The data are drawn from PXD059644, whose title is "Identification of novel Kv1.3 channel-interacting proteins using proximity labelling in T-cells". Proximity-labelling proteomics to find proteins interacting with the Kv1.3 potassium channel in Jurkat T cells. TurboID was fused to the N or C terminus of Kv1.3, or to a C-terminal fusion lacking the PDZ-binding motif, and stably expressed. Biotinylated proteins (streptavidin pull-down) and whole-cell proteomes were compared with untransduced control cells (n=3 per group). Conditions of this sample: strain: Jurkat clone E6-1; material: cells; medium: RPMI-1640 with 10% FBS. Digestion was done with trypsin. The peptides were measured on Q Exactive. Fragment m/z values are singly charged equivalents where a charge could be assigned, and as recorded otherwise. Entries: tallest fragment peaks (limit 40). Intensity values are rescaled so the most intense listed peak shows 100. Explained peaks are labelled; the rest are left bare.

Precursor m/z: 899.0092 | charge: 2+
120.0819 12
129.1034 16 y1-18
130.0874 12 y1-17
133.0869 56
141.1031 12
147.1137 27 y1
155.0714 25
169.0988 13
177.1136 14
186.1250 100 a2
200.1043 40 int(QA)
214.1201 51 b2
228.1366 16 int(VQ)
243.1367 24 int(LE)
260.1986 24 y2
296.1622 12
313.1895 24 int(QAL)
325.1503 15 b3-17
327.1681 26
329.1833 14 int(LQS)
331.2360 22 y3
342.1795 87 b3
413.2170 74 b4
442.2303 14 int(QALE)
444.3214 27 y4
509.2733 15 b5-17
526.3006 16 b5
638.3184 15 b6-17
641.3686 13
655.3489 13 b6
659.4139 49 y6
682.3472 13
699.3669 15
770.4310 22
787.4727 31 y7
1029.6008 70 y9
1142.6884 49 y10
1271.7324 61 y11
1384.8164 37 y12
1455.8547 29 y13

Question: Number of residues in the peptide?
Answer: The peptide has 16 residues.

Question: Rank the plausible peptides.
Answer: NVQALEIELQSQLALK (confidence 99%)

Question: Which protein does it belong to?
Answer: Keratin, type I cytoskeletal 10 (KRT10, P13645), residues 371 to 386.

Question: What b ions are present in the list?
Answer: b2, b3, b4, b5 and b6.

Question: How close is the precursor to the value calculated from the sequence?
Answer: By calculation the m/z is 899.0095, which means an error of -0.3 ppm.

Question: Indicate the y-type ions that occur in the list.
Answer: y1, y2, y3, y4, y6, y7, y9, y10, y11, y12 and y13.